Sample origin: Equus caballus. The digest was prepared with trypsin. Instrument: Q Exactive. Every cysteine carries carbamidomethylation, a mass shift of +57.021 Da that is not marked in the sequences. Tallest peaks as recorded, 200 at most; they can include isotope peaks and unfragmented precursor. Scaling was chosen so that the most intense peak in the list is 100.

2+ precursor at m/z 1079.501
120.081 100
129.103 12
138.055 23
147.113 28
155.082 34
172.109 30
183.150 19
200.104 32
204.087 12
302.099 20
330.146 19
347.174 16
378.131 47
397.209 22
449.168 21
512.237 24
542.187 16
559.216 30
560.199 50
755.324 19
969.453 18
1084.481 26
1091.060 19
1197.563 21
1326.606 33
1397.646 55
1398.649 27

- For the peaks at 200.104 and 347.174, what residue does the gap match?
  The peaks are 147.070 apart, matching phenylalanine (F) with residue mass 147.068.

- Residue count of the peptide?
  Peptide length = 19 residues.

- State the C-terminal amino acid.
  That is lysine (K).

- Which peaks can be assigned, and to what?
  120.081	immonium F
129.103	y1-H2O
147.113	y1
172.109	a2
200.104	b2
302.099	internal DDA
330.146	b3-NH3
347.174	b3
378.131	internal FDD
397.209	y3
449.168	internal AFDD
512.237	y4
559.216	b5-H2O
560.199	b5-NH3
755.324	y6
969.453	y8
1084.481	y9
1197.563	y10
1326.606	y11
1397.646	y12
1398.649	y12+i

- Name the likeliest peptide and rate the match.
  QAFDDAIAELDTLNEDSYK, 99%